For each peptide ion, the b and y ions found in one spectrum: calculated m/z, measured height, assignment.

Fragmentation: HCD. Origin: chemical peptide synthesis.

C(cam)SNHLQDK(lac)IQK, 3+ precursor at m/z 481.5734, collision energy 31
> 138.09=2 y2++
> 147.11=100 y1
> 275.17=45 y2
> 294.69=4 y4++
> 352.20=7 y5++
> 388.26=45 y3
> 472.77=27 y7++
> 541.30=26 y8++
> 584.77=2 b9++
> 588.37=30 y4
> 598.33=12 y9++
> 641.84=77 y10++
> 703.40=51 y5
> 740.31=5 b6
> 831.46=29 y6
> 944.54=17 y7

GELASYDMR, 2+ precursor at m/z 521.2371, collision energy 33
> 175.12=33 y1
> 187.07=57 b2
> 300.16=24 b3
> 306.16=90 y2
> 421.19=9 y3
> 584.25=18 y4
> 671.28=80 y5
> 742.32=100 y6
> 855.40=42 y7

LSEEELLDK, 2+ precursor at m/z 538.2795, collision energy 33
> 147.11=11 y1
> 201.12=22 b2
> 262.14=24 y2
> 330.17=1 b3
> 375.22=29 y3
> 459.21=2 b4
> 488.31=19 y4
> 588.25=13 b5
> 617.35=16 y5
> 701.34=4 b6
> 746.39=29 y6
> 875.44=51 y7
> 962.47=100 y8

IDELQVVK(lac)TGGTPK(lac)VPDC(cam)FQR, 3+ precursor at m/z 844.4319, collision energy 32
> 175.12=46 y1
> 229.12=100 b2
> 303.18=5 y2
> 358.16=32 b3
> 450.25=12 y3
> 471.24=16 b4
> 599.30=47 b5
> 609.80=3 y9++
> 698.37=10 b6
> 767.87=8 y13++
> 797.44=25 b7
> 867.93=5 y14++
> 961.51=9 b17++
> 1031.03=4 y17++
> 1121.54=2 y8
> 1212.65=12 b11
> 1376.66=5 y11
> 1410.75=2 b13
> 1433.68=9 y12
> 1534.73=2 y13

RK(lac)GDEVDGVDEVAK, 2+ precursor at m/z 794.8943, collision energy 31
> 147.11=100 y1
> 218.15=60 y2
> 317.22=5 y3
> 414.25=4 b3
> 446.26=23 y4
> 514.75=10 b9++
> 529.27=15 b4
> 530.76=10 y10++
> 561.29=25 y5
> 572.27=25 b10++
> 636.79=8 b11++
> 658.32=6 b5
> 717.38=2 y7
> 757.38=12 b6
> 872.41=43 b7
> 929.43=18 b8
> 931.47=8 y9
> 1028.50=19 b9
> 1060.52=11 y10
> 1143.53=42 b10
> 1272.57=29 b11
> 1371.64=34 b12
> 1442.68=5 b13

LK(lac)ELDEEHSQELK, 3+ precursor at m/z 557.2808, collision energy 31
> 147.11=100 y1
> 260.20=49 y2
> 314.21=45 b2
> 389.24=7 y3
> 435.72=8 y7++
> 443.25=49 b3
> 517.30=9 y4
> 533.76=4 b8++
> 604.33=39 y5
> 614.30=37 y10++
> 671.36=7 b5
> 678.82=19 y11++
> 705.82=5 b11++
> 778.88=26 y12++
> 870.43=5 y7
> 999.47=13 y8
> 1114.50=2 y9
> 1227.59=5 y10
> 1356.63=1 y11
> 1410.64=2 b11

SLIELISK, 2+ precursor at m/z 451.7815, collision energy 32
> 147.11=5 y1
> 201.12=47 b2
> 234.14=19 y2
> 314.21=5 b3
> 347.23=12 y3
> 351.72=4 y6++
> 408.27=1 y7++
> 443.25=7 b4
> 460.31=16 y4
> 556.33=2 b5
> 589.36=20 y5
> 702.44=100 y6
> 756.45=1 b7
> 815.52=1 y7

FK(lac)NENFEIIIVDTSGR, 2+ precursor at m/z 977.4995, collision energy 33
> 175.12=44 y1
> 232.14=7 y2
> 319.17=12 y3
> 348.19=64 b2
> 420.22=76 y4
> 462.23=25 b3
> 535.25=49 y5
> 591.28=20 b4
> 634.32=62 y6
> 705.32=9 b5
> 747.40=94 y7
> 852.39=9 b6
> 860.48=91 y8
> 973.57=76 y9
> 981.43=8 b7
> 1102.61=75 y10
> 1249.68=76 y11
> 1363.72=69 y12
> 1492.76=34 y13
> 1606.81=100 y14

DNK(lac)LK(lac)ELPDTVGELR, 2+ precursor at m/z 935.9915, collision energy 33
> 175.12=32 y1
> 230.08=11 b2
> 288.20=16 y2
> 430.19=100 b3
> 474.27=8 y4
> 543.28=12 b4
> 573.34=21 y5
> 674.38=37 y6
> 743.39=4 b5
> 789.41=6 y7
> 886.46=98 y8
> 999.55=40 y9
> 1128.59=56 y10
> 1328.71=59 y11
> 1441.79=29 y12